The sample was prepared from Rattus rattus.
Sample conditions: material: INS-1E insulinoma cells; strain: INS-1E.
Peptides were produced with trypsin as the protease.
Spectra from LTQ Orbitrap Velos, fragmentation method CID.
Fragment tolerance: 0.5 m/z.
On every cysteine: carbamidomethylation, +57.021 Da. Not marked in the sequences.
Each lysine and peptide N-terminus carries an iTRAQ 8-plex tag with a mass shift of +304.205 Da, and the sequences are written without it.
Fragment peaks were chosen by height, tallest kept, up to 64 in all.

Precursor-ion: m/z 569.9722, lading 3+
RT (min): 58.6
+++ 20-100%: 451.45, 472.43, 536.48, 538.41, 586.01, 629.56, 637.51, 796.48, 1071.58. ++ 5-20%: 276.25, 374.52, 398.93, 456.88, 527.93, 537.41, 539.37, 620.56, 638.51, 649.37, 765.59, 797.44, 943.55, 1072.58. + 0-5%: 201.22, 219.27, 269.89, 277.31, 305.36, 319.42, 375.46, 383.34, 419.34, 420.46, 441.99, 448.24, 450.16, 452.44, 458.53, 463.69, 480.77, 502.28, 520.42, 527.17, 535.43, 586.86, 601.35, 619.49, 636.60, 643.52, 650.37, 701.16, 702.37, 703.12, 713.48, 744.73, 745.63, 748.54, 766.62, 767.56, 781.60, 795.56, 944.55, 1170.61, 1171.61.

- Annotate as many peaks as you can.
  451.45 -> y1, 538.41 -> y2, 269.89 -> y2++, 637.51 -> y3, 319.42 -> y3++, 765.59 -> y4, 383.34 -> y4++, 456.88 -> y5++, 420.46 -> b1, 649.37 -> b3, 796.48 -> b4, 398.93 -> b4++, 943.55 -> b5, 472.43 -> b5++, 1071.58 -> b6, 536.48 -> b6++, 1170.61 -> b7, 586.01 -> b7++, 629.56 -> b8++, 374.52 -> y4-H2O++, 452.44 -> y1 isotope, 539.37 -> y2 isotope, 638.51 -> y3 isotope, 650.37 -> b3 isotope, 766.62 -> y4 isotope, 797.44 -> b4 isotope, 944.55 -> b5 isotope, 1072.58 -> b6 isotope, 1171.61 -> b7 isotope

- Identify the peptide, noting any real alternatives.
  1. DDNFFQVSK: 0.90

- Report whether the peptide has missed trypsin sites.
  No.